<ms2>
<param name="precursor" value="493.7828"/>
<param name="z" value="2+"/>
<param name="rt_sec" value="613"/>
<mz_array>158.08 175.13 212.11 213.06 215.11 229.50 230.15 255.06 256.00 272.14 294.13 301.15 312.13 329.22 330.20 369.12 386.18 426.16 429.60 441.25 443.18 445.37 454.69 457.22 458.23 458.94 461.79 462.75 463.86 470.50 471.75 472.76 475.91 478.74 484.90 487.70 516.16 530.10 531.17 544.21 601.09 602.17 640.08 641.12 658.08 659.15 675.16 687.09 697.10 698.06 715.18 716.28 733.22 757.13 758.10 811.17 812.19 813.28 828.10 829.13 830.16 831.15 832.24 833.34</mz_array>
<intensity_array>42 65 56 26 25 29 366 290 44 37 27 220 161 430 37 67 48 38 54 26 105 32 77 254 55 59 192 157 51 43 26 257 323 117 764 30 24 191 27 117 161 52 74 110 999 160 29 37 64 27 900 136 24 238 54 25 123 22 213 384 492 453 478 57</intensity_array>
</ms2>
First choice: (tmt)-VQSGGGPR [99%]
Elemental formula: C38[13C]4H72N13[15N]O13
Share of listed intensity explained: 53%
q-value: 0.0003
Protein match: Serine/threonine-protein phosphatase 6 regulatory subunit 1 (Ppp6r1, Q7TSI3)
Protein positions: 453-460
Precursor neutral mass: 985.551 Da
Order taken from the database: none
Labelled peaks: 658.08 = y7, 715.18 = b6, 484.90 = p-18(2+), 329.22 = b1 or y3, 255.06 = y2-17, 457.22 = b2, 301.15 = a1, 530.10 = y6, 601.09 = b4, 312.13 = y3-17, 659.15 = y7 M+1, 716.28 = b6 M+1, 812.19 = b7, 544.21 = b3, 641.12 = b5-17 or y7-17, 443.18 = y5, 175.13 = y1, 458.23 = b2 M+1, 602.17 = b4 M+1, 386.18 = y4, 272.14 = y2, 531.17 = y6 M+1, 516.16 = a3, 813.28 = b7 M+1

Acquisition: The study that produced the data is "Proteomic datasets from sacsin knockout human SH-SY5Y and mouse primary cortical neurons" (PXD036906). The sample analysed here came from Mus musculus. Digested with trypsin. Note that fragmentation was by CID. Fragment masses are of low resolution, good to about 0.5 m/z.